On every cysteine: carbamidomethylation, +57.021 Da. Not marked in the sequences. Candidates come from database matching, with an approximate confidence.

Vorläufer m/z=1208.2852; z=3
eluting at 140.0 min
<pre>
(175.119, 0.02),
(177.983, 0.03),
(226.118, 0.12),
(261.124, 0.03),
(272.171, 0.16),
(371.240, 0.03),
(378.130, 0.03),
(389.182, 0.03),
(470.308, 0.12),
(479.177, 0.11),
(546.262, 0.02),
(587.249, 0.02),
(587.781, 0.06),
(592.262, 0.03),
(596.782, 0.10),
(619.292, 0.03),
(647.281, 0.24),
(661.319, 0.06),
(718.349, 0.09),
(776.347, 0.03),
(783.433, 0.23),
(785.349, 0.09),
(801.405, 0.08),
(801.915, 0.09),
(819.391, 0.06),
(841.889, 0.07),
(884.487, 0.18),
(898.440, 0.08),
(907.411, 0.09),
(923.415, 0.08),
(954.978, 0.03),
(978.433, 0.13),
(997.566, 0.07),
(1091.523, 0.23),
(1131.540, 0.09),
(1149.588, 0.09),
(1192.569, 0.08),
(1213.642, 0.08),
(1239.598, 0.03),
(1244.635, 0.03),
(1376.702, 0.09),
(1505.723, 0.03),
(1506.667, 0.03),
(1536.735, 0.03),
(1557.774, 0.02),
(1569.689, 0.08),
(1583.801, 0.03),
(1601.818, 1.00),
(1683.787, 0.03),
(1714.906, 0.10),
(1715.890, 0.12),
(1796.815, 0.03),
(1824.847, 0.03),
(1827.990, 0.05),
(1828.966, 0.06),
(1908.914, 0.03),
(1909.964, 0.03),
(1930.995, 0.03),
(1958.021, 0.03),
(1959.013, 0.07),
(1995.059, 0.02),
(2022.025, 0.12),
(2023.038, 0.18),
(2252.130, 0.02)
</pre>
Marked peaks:
y1+ +R 175.119
y2+ +P 272.171
y3+ +V 371.240
y4+ +V 470.308
y7+ +PTD 783.433
y8+ +T 884.487
y9+ +I 997.566
y11+ +SE 1213.642
y12+ +Y 1376.702
y14+ +PQ 1601.818
y14++ 801.405
y15+ +L 1714.906
y16+ +L 1827.990
b5+ 647.281
b8+ +PYA 978.433
b9+ +L 1091.523
b9++ 546.262
b10+ +T 1192.569
b10++ 596.782
b13+ +FDD 1569.689
b13++ 785.349
b14++ +I 841.889
b15++ +L 898.440
b16++ +L 954.978
b17+ +L 2022.025
y14-H2O+ 1583.801
b10-H2O++ 587.781
b11-H2O++ 661.319
b13-H2O++ 776.347
b17-CH4SO+ 1958.021
PQ internal 226.118
PY internal 261.124
FDD internal 378.130
PQY internal 389.182
TFDD internal 479.177
b17-CH4SO+ isotope 1959.013
b17+ isotope 2023.038
Proposed peptide: M[Oxidation]DREVPYALTFDDILLLPQYSEITPTDVVPR (high, 99%)
Modified residues: oxidation on M1; Share of listed intensity explained: 77%; From protein: Inosine-5'-monophosphate dehydrogenase (guaB, Q6MLD1); Taxon: Bdellovibrio bacteriovorus; Measured neutral mass: 3621.834 Da

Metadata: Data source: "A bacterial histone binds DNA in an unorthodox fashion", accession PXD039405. Sample conditions: organism: Bdellovibrio bacteriovorus; material: cells; extract: whole cell extract; method: Q Exactive, HCD, 120 min gradient. Enzyme: trypsin. Fragmentation = HCD.